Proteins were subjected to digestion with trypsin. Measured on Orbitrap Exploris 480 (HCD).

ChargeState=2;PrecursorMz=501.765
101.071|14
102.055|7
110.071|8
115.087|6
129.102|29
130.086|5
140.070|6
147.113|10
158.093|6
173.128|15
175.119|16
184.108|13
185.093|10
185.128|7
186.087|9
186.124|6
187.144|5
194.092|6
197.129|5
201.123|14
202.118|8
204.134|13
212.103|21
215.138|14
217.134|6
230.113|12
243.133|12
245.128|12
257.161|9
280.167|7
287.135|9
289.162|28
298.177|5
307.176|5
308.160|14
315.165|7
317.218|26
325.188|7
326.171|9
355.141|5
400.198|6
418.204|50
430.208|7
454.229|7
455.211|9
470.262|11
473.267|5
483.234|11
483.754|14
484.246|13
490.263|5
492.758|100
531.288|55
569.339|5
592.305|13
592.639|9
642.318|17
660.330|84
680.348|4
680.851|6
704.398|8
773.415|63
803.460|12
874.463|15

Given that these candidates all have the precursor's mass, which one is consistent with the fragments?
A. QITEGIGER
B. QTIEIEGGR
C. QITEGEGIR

Best fit: B
Count of matched b and y ions: 4 for A, 8 for B and 4 for C.

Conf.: 99%
Ion assignments: 492.758 (precursor-H2O++) | 660.330 (y6) | 773.415 (y7) | 531.288 (y5) | 418.204 (y4) | 289.162 (y3) | 212.103 (b2-H2O) | 642.318 (y6-H2O) | 175.119 (y1) | 874.463 (y8) | 101.071 (a1) | 215.138 (int. TI) | 230.113 (b2) | 243.133 (int. IE) | 326.171 (b3-NH3) | 455.211 (b4-NH3) | 202.118 (a2) | 454.229 (b4-H2O) | 325.188 (b3-H2O) | 102.055 (immonium E) | 158.093 (y1-NH3) | 400.198 (y4-H2O) | 197.129 (int. TI-H2O) | 187.144 (int. TI-CO)